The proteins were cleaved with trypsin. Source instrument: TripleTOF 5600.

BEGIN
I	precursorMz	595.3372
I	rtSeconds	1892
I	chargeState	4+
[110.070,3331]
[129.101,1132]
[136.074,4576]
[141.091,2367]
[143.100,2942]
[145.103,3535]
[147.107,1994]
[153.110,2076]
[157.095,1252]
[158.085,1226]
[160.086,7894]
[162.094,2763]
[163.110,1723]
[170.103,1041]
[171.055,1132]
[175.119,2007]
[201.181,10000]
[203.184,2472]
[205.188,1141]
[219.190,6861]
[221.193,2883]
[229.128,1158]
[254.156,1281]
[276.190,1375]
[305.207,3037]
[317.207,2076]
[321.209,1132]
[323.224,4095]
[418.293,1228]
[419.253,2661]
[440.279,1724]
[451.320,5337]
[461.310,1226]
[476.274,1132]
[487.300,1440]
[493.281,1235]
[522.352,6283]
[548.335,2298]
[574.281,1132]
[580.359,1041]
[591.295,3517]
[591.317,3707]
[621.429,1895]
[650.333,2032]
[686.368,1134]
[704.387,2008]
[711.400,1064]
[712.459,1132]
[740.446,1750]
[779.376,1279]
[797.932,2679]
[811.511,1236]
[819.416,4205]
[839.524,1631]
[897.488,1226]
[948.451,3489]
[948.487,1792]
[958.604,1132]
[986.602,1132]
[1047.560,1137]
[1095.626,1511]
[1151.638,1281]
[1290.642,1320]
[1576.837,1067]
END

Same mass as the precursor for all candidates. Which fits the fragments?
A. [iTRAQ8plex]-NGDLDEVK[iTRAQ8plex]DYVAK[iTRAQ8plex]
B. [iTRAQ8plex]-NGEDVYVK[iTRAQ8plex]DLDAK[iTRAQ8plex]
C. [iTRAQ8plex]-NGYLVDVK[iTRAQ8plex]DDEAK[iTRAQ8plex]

Final answer: A, [iTRAQ8plex]-NGDLDEVK[iTRAQ8plex]DYVAK[iTRAQ8plex]. Matched b and y fragment ions: 10 for A, 5 for B and 4 for C.

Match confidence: near certain
Interpreted peaks: y2 522.352, y1 451.320, Y immonium 136.074, b5 819.416, b3 591.295, b6 948.451, b9(2+) 797.932, b1 419.253, b4 704.387, y3 621.429, b4-18 686.368, b2 476.274, b3-17 574.281, b9-18 1576.837, internal-K[iTRAQ8plex]DY 711.400